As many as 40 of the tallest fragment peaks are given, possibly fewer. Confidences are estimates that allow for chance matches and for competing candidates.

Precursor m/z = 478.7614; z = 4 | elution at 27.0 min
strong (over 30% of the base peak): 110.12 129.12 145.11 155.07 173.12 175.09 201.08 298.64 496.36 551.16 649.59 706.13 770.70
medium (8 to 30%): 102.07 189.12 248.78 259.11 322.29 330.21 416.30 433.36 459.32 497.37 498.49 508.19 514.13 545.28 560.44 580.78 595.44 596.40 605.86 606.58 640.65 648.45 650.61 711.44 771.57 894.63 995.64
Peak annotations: y1+ 175.09, y4+ 496.36, y4++ 248.78, y5+ 595.44, y8+ 894.63, y9+ 995.64, y9++ 498.49, y11++ 605.86, y12++ 649.59, y12+++ 433.36, y13++ 706.13, y14++ 770.70, y14+++ 514.13, y16+++ 580.78, b2+ 173.12, b9++ 459.32, y12-H2O++ 640.65, b2-H2O+ 155.07, a2+ 145.11, immonium H 110.12, y4+ iso1 497.37
Rank 1: ATAEEISSKTGNKVHAIR
Match confidence: near certain
Modifications: none; Mass error: -0.5 ppm; Bonds covered: 10 of 17; From protein: 2,4-dienoyl-CoA reductase [(3E)-enoyl-CoA-producing], mitochondrial (Decr1, Q9CQ62); Measured neutral mass: 1911.016 Da; Residues whose order the peaks leave open: A1-T2, A3-E4, S8-K9, G11-K13, H15-I17

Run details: The specimen is from Mus musculus. C2C12 myotube nuclear extracts incubated with His-tagged PGC-1α CTD (or no bait), RNase A or RNasin pretreatment; His pull-down, TCA precipitation, trypsin digest, C18 cleanup; nanoLC-MS/MS DDA on Orbitrap Fusion Lumos; Progenesis export. enzyme=trypsin. The fragment scans are low resolution (about ±0.5 m/z).